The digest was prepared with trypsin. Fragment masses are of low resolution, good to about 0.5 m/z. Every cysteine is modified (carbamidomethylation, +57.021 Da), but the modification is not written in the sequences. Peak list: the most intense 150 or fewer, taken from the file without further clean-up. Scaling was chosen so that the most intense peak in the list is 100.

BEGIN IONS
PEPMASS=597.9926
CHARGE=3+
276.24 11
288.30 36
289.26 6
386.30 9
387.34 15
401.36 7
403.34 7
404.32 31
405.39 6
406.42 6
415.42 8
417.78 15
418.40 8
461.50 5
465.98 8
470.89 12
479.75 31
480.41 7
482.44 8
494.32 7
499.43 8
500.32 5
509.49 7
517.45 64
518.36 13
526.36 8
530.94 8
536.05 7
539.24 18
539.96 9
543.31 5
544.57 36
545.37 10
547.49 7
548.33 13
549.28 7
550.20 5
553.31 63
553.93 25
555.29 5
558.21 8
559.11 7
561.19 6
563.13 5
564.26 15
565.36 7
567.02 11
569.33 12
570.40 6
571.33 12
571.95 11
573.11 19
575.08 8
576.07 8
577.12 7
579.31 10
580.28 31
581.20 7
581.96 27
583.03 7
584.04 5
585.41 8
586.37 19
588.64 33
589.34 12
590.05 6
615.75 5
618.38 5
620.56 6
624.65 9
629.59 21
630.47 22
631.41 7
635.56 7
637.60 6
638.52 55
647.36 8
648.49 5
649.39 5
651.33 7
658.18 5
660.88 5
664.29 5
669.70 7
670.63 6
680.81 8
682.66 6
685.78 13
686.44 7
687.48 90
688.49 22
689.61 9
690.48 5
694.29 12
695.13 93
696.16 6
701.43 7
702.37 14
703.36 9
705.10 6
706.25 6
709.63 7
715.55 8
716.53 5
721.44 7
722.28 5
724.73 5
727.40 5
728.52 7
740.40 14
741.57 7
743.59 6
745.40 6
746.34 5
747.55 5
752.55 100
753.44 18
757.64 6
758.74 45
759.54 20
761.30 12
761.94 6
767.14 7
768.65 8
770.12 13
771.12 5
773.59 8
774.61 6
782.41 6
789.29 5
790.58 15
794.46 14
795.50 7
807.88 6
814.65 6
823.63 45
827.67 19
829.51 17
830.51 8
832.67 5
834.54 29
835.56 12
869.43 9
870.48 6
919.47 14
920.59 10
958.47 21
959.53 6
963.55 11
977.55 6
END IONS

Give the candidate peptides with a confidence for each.
1. KQFGSPLAEFGLIQEK, probability 0.99

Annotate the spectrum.
- y2 +EK, 276.24
- y4 +IQ, 517.45
- y5 +L, 630.47
- y6 +G, 687.48
- y7 +F, 834.54
- y8 +E, 963.55
- b5, 548.33
- b8 +PLA, 829.51
- b9^2+ +E, 479.75
- b10^2+ +F, 553.31
- b11^2+ +G, 581.96
- b12^2+ +L, 638.52
- b15^2+ +IQE, 823.63
- b10-H2O^2+, 544.57
- b12-H2O^2+, 629.59
- b3-H2O or y3-H2O, 386.30
- y3 or b3, 404.32
- y13^2+ or b13^2+, 695.13
- y4 isotope, 518.36
- y5 isotope, 631.41
- y6 isotope, 688.49
- b8 isotope, 830.51
- y7 isotope, 835.56

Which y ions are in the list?
y2, y4, y5, y6, y7 and y8.

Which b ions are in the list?
b5, b8, b9, b10, b11, b12 and b15.